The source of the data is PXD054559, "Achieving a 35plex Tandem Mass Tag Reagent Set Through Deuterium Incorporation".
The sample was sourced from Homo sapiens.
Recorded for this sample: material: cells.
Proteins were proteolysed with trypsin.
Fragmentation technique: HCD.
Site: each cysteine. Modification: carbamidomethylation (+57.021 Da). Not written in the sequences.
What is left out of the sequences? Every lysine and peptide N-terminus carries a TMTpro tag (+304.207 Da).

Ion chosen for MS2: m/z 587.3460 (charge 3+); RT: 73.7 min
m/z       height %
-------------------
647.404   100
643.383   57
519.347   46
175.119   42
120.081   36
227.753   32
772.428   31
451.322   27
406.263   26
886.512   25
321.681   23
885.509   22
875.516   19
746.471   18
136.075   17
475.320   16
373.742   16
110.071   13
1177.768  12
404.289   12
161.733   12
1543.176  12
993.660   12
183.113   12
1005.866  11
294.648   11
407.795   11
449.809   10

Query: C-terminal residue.
That is arginine (R).

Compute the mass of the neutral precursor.
By the relation M = (m/z − 1.00728) × 3, M is 1759.016 Da.

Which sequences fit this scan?
TLQVELEGAQVLR
Posterior probability: 99%
Other candidates: n/a

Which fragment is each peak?
- y(1), 175.12
- y(6), 643.38
- y(7), 772.43
- y(8), 885.51
- b(1), 406.26
- b(2), 519.35
- b(3), 647.40
- b(4), 746.47
- b(5), 875.52
- y(8) 13C, 886.51

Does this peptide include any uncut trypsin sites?
No.

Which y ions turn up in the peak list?
y1, y6, y7 and y8.